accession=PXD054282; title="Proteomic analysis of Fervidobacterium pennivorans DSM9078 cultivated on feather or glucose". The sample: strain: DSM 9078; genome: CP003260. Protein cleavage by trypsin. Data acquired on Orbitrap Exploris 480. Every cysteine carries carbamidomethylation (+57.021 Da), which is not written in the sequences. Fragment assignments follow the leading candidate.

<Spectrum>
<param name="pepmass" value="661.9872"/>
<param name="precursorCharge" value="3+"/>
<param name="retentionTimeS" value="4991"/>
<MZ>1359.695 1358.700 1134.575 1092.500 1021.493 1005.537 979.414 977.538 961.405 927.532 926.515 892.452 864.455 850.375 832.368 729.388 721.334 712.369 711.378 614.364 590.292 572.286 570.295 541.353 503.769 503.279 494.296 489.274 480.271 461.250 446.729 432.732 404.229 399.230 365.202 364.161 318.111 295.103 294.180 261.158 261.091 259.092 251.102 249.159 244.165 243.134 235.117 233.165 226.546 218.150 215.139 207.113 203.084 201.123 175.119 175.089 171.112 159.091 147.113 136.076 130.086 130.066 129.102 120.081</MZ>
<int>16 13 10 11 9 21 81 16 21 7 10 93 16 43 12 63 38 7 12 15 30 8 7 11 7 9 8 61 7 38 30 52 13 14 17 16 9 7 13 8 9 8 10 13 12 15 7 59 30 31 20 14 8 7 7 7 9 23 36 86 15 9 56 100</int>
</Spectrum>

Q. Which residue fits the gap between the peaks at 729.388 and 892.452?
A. The separation is 163.064, consistent with tyrosine (Y) at residue mass 163.063.

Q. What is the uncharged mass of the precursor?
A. Evaluating 3 × (m/z − 1.00728) gives 1982.940 Da.

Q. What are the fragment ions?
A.
* 129.102 = y1-H2O
* 130.086 = y1-NH3
* 136.076 = imm Y
* 147.113 = y1
* 159.091 = imm W
* 201.123 = y2-NH3
* 215.139 = internal-LE-CO
* 218.150 = y2
* 243.134 = internal-LE
* 259.092 = internal-EE
* 261.091 = internal-EM
* 318.111 = internal-MEG
* 365.202 = b6^2
* 404.229 = y3
* 446.729 = b7^2
* 461.250 = y4
* 572.286 = y5-H2O
* 590.292 = y5
* 614.364 = b5
* 711.378 = b6-H2O
* 712.369 = b6-NH3
* 721.334 = y6
* 729.388 = b6
* 832.368 = y7-H2O
* 850.375 = y7
* 864.455 = a7
* 892.452 = b7
* 961.405 = y8-H2O
* 977.538 = a8
* 979.414 = y8
* 1005.537 = b8
* 1092.500 = y9
* 1134.575 = b9

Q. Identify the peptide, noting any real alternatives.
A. SKRLEDYIEEMEGWAK (confidence 99%)

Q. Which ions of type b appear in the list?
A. b5, b6, b7, b8 and b9.